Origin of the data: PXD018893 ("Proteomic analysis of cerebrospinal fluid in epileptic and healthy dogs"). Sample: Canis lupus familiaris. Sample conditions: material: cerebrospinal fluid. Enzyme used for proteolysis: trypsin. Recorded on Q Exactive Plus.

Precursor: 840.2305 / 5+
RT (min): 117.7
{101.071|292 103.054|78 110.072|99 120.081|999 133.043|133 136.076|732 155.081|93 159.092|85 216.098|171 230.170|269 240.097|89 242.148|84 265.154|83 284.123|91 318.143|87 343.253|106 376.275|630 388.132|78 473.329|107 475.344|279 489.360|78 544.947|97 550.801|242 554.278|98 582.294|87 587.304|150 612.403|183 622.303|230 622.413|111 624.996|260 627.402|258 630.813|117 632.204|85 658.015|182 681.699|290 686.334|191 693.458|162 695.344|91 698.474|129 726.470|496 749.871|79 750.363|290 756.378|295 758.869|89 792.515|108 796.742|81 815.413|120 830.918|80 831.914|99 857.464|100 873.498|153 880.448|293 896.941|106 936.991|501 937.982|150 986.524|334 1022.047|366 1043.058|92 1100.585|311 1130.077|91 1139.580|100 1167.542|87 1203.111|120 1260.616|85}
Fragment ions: 376.275 y1; 475.344 y2; 612.403 y3; 1100.585 y7; 550.801 y7(2+); 1260.616 y8; 630.813 y8(2+); 758.869 y10(2+); 815.413 y11(2+); 896.941 y12(2+); 622.303 b3; 830.918 b12(2+); 554.278 b12(3+); 880.448 b13(2+); 587.304 b13(3+); 936.991 b14(2+); 624.996 b14(3+); 986.524 b15(2+); 658.015 b15(3+); 1022.047 b16(2+); 681.699 b16(3+); 1203.111 b19(2+); 686.334 y9-17(2+); 749.871 y10-18(2+); 750.363 y10-17(2+); 1130.077 b18-18(2+); 216.098 SQ internal; 242.148 LQ internal; 101.071 immonium Q; 110.072 immonium H; 120.081 immonium F; 133.043 immonium C(cam); 136.076 immonium Y; 230.170 whole tag
Hits:
#1 (tmt)-YNDLGEEHFRGLVLVAFSQYLQQC(cam)PFEDHVK(tmt) (90%)
Chemical formula: C186[13C]8H288N46[15N]2O54S
Precursor error: -0.8 ppm
Intensity explained: 69%
Cleavages seen: 14 of 30
Taxon: Canis lupus
Precursor neutral mass: 4196.116 Da
Order not fixed by the main ion series: Y1-D3, L4-L12, F17-Q19, P25-D28